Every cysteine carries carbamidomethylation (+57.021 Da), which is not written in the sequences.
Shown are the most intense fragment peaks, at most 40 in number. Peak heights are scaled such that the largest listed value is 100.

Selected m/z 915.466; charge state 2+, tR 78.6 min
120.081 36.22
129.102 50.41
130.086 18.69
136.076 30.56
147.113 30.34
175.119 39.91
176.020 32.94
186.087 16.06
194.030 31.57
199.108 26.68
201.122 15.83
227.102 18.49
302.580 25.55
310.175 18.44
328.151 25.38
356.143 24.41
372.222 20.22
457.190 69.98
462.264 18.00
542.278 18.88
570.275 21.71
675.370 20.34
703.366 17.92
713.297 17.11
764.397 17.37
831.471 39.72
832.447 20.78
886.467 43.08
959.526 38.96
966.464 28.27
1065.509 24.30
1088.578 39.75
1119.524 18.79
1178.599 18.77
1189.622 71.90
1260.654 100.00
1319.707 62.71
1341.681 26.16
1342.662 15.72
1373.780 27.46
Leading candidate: TPEEIATEQGVNVSSLR 0.99
PTMs: none
Elemental formula: C76H128N22O30
Calculated mass: 1828.9167 Da
Explained intensity: 49%
Backbone bonds with an ion: 11 of 16
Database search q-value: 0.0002
Observed mass: 1828.917 Da
Identified fragments:
m/z 175.119: y1
m/z 186.087: internal QG
m/z 199.108: b2
m/z 201.122: internal SL
m/z 227.102: internal PE
m/z 328.151: b3
m/z 356.143: internal PEE
m/z 457.190: b4
m/z 462.264: y4
m/z 542.278: a5
m/z 570.275: b5
m/z 675.370: y6
m/z 831.471: y8
m/z 959.526: y9
m/z 1088.578: y10
m/z 1189.622: y11
m/z 1260.654: y12

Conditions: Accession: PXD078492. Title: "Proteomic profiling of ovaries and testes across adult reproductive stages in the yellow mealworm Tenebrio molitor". Species sampled: Tenebrio molitor. Sample details: material: ovary; time: 1 days post-eclosion. Proteolysis was carried out with trypsin. The instrument in this experiment was Q Exactive HF; ions were fragmented by HCD.